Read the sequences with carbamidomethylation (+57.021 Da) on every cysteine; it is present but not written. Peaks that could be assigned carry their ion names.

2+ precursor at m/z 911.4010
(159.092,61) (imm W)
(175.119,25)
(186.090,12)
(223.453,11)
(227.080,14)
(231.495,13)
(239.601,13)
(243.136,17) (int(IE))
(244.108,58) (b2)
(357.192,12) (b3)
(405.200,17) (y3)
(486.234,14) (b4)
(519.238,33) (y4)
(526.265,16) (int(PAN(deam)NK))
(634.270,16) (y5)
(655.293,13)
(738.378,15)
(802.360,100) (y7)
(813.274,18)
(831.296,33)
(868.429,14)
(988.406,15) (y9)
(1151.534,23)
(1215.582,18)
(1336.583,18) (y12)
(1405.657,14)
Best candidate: WGIESFNADPAN(deam)NKEE (0.70); else WGIESFNADPANN(deam)KEE (0.30)
These differ only in where the modification sits.
From protein: Molybdopterin synthase catalytic subunit (moaE, Q1LLY5) | Precursor neutral mass: 1820.787 Da

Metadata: Sample species: Cupriavidus metallidurans CH34. Experimental condition: medium: Tris-buffered mineral salt medium with sodium gluconate. Peptides were generated by digestion with trypsin. How were the spectra acquired? On Orbitrap Exploris 480, using HCD.